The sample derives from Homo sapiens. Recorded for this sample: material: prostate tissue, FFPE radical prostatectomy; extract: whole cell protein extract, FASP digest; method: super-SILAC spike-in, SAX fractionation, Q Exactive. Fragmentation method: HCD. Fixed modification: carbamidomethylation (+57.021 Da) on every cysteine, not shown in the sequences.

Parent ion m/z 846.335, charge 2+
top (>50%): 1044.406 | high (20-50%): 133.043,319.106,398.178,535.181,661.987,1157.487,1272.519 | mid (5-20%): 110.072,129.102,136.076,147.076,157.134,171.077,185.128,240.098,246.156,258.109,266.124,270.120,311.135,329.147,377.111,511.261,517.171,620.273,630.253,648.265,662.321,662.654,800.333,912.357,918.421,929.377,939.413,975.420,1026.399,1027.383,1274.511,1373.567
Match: TGCTDIN[+0.9840]ECEIGAHN
Confidence: 99%
Modified residues: deamidation on N7
Calculated mass: 1690.6563 Da
Intensity explained: 68%
Cleavages seen: 9 of 14
Organism: Homo sapiens
Observed mass: 1690.655 Da
Identified fragments:
| m/z | ion |
|---|---|
| 110.072 | Imm-H |
| 133.043 | Imm-C(cam) |
| 266.124 | internal GAH |
| 270.120 | y2 |
| 319.106 | b3 |
| 377.111 | internal CTD |
| 398.178 | y4 |
| 511.261 | y5 |
| 517.171 | b5-H2O |
| 535.181 | b5 |
| 620.273 | a6 |
| 630.253 | b6-H2O |
| 648.265 | b6 |
| 800.333 | y7 |
| 912.357 | y8-NH3 |
| 929.377 | y8 |
| 1026.399 | y9-H2O |
| 1027.383 | y9-NH3 |
| 1044.406 | y9 |
| 1157.487 | y10 |
| 1272.519 | y11 |
| 1373.567 | y12 |